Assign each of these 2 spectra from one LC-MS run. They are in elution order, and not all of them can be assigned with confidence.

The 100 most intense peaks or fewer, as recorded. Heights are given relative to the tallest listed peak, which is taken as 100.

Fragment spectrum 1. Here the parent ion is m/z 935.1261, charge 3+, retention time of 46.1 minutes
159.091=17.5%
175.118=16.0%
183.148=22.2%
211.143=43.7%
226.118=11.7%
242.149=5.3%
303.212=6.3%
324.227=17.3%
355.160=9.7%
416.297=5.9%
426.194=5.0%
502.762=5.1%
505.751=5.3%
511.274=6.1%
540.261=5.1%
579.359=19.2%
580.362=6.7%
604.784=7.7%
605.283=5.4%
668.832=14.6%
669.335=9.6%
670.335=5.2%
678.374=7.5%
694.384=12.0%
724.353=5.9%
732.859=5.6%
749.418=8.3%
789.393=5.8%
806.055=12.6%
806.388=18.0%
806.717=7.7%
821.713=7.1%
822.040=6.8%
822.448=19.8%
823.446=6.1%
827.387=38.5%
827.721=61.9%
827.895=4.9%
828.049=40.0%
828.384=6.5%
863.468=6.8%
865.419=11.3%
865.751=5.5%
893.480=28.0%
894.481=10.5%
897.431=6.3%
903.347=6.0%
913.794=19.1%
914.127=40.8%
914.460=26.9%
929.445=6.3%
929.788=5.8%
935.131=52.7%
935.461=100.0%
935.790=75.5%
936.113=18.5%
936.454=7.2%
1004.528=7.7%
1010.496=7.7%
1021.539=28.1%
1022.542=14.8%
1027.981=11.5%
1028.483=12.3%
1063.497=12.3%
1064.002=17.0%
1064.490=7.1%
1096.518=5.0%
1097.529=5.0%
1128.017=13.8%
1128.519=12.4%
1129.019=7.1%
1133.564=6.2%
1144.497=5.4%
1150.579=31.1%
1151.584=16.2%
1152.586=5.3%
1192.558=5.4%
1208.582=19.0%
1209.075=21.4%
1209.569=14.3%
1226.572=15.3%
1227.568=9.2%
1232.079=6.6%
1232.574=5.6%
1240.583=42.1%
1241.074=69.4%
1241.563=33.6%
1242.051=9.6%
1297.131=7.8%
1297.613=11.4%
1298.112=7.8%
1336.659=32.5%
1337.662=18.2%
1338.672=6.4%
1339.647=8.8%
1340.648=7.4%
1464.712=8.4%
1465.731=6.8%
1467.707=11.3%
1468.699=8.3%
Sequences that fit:
1) LPLPQEAGGM(+15.99)SELQWEQAQDYLKR (more likely than not)
2) PLLPQEAGGM(+15.99)SELQWEQAQDYLKR (less likely)
These differ by one swap of neighbours.
Annotated peaks (first sequence): 175.118 [y1] | 303.212 [y2] | 416.297 [y3] | 579.359 [y4] | 694.384 [y5] | 822.448 [y6] | 893.480 [y7] | 1021.539 [y8] | 511.274 [y8^2] | 1150.579 [y9] | 1336.659 [y10] | 668.832 [y10^2] | 1464.712 [y11] | 732.859 [y11^2] | 789.393 [y12^2] | 897.431 [y14^2] | 1027.981 [y17^2] | 1063.497 [y18^2] | 1128.017 [y19^2] | 1240.583 [y21^2] | 827.387 [y21^3] | 1297.131 [y22^2] | 211.143 [b2] | 324.227 [b3] | 678.374 [b6] | 749.418 [b7] | 863.468 [b9] | 1010.496 [b10] | 1226.572 [b12] | 1339.647 [b13] | 1467.707 [b14] | 502.762 [y8-17^2] | 1133.564 [y9-17] | 724.353 [y11-17^2] | 1208.582 [y21-64^2] | 183.148 [a2] | 913.794 [prec-64^3] | 929.445 [prec-17^3] | 935.131 [prec^3] | 226.118 [int PQ] | 242.149 [int LQ] | 355.160 [int PQE] | 426.194 [int PQEA] | 159.091 [Imm-W] | 580.362 [y4+i] | 669.335 [y10^2+i] | 823.446 [y6+i] | 827.721 [y21^3+i] | 828.049 [y21^3+2i] | 828.384 [y21^3+3i] | 894.481 [y7+i] | 914.127 [prec-64^3+i] | 914.460 [prec-64^3+2i] | 935.461 [prec^3+i] | 935.790 [prec^3+2i] | 1022.542 [y8+i] | 1028.483 [y17^2+i] | 1064.002 [y18^2+i] | 1128.519 [y19^2+i] | 1129.019 [y19^2+2i] | 1151.584 [y9+i] | 1152.586 [y9+2i] | 1209.075 [y21-64^2+i] | 1209.569 [y21-64^2+2i] | 1227.568 [b12+i] | 1337.662 [y10+i] | 1338.672 [y10+2i] | 1340.648 [b13+i] | 1468.699 [b14+i]

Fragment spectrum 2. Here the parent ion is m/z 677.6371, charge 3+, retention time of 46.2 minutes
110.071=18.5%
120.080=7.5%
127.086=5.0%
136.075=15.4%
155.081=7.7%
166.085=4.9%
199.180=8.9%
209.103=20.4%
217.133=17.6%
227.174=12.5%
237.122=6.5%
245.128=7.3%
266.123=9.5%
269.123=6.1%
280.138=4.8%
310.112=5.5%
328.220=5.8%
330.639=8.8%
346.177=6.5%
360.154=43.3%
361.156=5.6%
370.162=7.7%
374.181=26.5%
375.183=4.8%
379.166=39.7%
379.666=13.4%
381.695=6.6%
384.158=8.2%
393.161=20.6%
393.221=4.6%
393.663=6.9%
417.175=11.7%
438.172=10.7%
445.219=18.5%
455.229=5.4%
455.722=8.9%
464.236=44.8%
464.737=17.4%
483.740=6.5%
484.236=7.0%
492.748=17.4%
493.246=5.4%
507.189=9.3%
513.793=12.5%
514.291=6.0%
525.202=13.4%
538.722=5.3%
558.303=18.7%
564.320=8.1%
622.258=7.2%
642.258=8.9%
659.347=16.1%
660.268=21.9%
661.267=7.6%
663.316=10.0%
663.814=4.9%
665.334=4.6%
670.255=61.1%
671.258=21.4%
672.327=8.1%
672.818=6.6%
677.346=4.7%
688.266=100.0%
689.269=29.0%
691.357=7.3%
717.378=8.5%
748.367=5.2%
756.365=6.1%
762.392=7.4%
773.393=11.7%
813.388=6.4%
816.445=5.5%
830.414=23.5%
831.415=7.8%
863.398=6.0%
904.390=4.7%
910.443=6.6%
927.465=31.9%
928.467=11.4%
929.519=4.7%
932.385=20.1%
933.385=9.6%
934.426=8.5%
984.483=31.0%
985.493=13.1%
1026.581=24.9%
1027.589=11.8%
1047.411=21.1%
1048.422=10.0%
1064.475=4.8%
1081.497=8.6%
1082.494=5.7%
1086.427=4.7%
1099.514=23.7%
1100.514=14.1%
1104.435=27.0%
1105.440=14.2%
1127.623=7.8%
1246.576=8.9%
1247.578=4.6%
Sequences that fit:
1) GAHGDSYPFDGPGNTLAHAF (almost certain)
Annotated peaks: 166.085 [y1] | 237.122 [y2] | 374.181 [y3] | 445.219 [y4] | 558.303 [y5] | 659.347 [y6] | 773.393 [y7] | 830.414 [y8] | 927.465 [y9] | 464.236 [y9^2] | 984.483 [y10] | 492.748 [y10^2] | 1099.514 [y11] | 1246.576 [y12] | 672.327 [y13^2] | 266.123 [b3] | 438.172 [b5] | 525.202 [b6] | 688.266 [b7] | 393.161 [b8^2] | 932.385 [b9] | 1047.411 [b10] | 1104.435 [b11] | 756.365 [y7-17] | 813.388 [y8-17] | 910.443 [y9-17] | 455.229 [y9-18^2] | 455.722 [y9-17^2] | 483.740 [y10-18^2] | 484.236 [y10-17^2] | 1081.497 [y11-18] | 663.316 [y13-18^2] | 507.189 [b6-18] | 670.255 [b7-18] | 384.158 [b8-18^2] | 1086.427 [b11-18] | 660.268 [a7] | 904.390 [a9] | 127.086 [int GP-28] | 155.081 [int GP] | 209.103 [int AH] | 217.133 [int PF-28] | 245.128 [int PF] | 269.123 [int PGN] | 280.138 [int AHA] | 310.112 [int HGD] | 360.154 [int PFD] | 393.221 [int LAHA] | 417.175 [int PFDG] | 110.071 [Imm-H] | 120.080 [Imm-F] | 136.075 [Imm-Y] | 361.156 [int PFD+i] | 375.183 [y3+i] | 393.663 [b8^2+i] | 464.737 [y9^2+i] | 493.246 [y10^2+i] | 661.267 [a7+i] | 663.814 [y13-18^2+i] | 671.258 [b7-18+i] | 689.269 [b7+i] | 831.415 [y8+i] | 928.467 [y9+i] | 933.385 [b9+i] | 985.493 [y10+i] | 1048.422 [b10+i] | 1082.494 [y11-18+i] | 1100.514 [y11+i] | 1105.440 [b11+i] | 1247.578 [y12+i]

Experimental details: Origin (species): Homo sapiens. The fragments were produced by HCD.